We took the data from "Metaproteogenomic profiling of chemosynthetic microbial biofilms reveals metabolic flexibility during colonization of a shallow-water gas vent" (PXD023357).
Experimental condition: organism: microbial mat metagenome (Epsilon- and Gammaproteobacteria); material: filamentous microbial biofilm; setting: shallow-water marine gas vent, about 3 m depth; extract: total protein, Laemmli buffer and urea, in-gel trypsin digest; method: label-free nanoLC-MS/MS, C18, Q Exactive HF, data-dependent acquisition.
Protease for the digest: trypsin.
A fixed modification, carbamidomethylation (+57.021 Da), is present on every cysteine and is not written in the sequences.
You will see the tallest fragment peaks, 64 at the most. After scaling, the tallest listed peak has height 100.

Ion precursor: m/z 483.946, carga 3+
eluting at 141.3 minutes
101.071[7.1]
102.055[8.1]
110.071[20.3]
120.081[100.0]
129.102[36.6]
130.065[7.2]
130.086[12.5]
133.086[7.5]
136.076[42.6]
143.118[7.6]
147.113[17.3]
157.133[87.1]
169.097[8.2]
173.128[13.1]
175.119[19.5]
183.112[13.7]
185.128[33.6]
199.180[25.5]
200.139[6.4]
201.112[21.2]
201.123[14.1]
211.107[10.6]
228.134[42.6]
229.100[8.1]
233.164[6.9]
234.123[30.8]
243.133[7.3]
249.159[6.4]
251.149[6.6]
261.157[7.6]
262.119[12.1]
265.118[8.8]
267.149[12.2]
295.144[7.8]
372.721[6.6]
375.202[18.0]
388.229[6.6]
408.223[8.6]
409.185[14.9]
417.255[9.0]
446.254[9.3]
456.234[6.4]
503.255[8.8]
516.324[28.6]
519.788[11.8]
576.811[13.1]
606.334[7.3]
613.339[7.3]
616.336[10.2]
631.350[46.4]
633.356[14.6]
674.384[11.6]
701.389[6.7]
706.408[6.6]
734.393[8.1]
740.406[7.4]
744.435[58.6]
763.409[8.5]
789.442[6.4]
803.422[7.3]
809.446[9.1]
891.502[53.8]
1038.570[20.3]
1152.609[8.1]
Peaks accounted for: 120.08 imm. F; 129.10 y1-H2O; 130.09 y1-NH3; 147.11 y1; 157.13 a2; 185.13 b2; 200.14 internal IN-CO; 228.13 internal IN; 233.16 internal FL-CO; 234.12 internal NF-CO; 261.16 internal FL; 262.12 internal NF; 267.15 internal FF-CO; 295.14 internal FF; 372.72 y6 2+; 375.20 internal INF; 409.19 internal NFF; 417.26 y3; 446.25 y7 2+; 516.32 y4; 519.79 y8 2+; 576.81 y9 2+; 613.34 y5-H2O; 631.35 y5; 633.36 y10 2+; 744.44 y6; 891.50 y7; 1038.57 y8; 1152.61 y9
Likeliest peptide: ALINFFLDVNRK
Chance of being right: 0.99
Not ruled out: n/a
PTMs: none; Chemical formula: C68H108N18O17; Calculated monoisotopic mass: 1448.8140 Da; Explained intensity: 66%; Bonds covered: 9 of 11; Observed mass: 1448.816 Da; Residues the ladder does not order: A1-L2, N10-R11